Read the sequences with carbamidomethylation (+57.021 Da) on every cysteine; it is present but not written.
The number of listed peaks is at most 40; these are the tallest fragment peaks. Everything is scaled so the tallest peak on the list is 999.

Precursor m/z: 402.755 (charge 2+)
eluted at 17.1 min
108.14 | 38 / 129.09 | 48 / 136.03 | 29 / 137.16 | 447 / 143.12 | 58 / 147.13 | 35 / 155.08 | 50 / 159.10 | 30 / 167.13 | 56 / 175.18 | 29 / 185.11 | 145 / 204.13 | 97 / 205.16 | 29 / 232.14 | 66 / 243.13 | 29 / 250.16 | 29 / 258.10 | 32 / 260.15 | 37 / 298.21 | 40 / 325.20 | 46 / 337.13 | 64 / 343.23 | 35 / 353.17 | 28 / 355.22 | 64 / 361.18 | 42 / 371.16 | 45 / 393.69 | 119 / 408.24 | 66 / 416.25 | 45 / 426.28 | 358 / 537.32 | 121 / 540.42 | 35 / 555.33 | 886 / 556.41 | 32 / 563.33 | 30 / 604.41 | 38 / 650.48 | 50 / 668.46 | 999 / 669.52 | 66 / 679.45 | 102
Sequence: K[Label:13C(6)15N(2)]LEAGIR[Label:13C(6)15N(4)] (99%)
Calculated monoisotopic mass: 803.4984 Da
Explained intensity: 68%
Source protein: ATP-dependent RNA helicase A (DHX9, Q08211)
Location: 497-503
Protein's organism: Homo sapiens
Observed mass: 803.495 Da
Residues the ladder does not order: none
Fragment annotation:
185.11  y1 +R[Label:13C(6)15N(4)]
298.21  y2 +I
355.22  y3 +G
426.28  y4 +A
555.33  y5 +E
668.46  y6 +L
250.16  b2 +K[Label:13C(6)15N(2)]L
167.13  y1-H2O
408.24  y4-H2O
537.32  y5-H2O
650.48  y6-H2O
232.14  b2-H2O
361.18  b3-H2O
393.69  p-H2O++
556.41  y5 13C
669.52  y6 13C

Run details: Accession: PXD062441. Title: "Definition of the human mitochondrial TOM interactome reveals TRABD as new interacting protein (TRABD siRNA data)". The sample under study is from Homo sapiens. Conditions of this sample: strain: HEK293 Flp-In T-REx; material: whole cell lysate; medium: SILAC DMEM high glucose with 10% dialyzed FBS; time: 72 h after siRNA transfection; silac mix: TRABD siRNA versus non-targeting siRNA. Digestion of the proteins employed trypsin. Tandem mass spectra were obtained on Orbitrap Ascend by means of HCD fragmentation. Fragments were measured at unit resolution, so match them within 0.5 m/z.